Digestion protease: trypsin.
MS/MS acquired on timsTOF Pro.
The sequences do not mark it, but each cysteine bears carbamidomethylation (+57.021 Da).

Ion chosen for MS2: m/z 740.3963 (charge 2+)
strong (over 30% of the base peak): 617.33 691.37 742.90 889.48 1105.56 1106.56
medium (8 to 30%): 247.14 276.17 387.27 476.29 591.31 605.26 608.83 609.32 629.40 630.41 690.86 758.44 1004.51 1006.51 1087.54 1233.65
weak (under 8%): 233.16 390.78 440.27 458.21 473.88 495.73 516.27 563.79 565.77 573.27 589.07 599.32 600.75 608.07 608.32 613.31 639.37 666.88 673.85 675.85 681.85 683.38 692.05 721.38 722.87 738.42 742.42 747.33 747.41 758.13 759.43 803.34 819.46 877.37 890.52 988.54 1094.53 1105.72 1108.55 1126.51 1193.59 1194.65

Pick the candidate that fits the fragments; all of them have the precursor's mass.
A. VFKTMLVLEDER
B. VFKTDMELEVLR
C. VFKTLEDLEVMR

Option B. Matched ions (b and y): 7 for A, 12 for B and 7 for C.

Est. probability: 0.99
Explained peaks: [(617.33, "y10 2+"), (1106.56, "y9 M+1"), (1105.56, "y9"), (889.48, "y7"), (1004.51, "y8"), (387.27, "y3"), (608.83, "y10-NH3 2+"), (476.29, "b4"), (690.86, "y11 2+"), (1233.65, "y10"), (629.40, "y5"), (247.14, "b2"), (1087.54, "y9-H2O"), (758.44, "y6"), (591.31, "b5"), (276.17, "internal-FK"), (681.85, "y11-H2O 2+"), (608.32, "y10-H2O 2+")]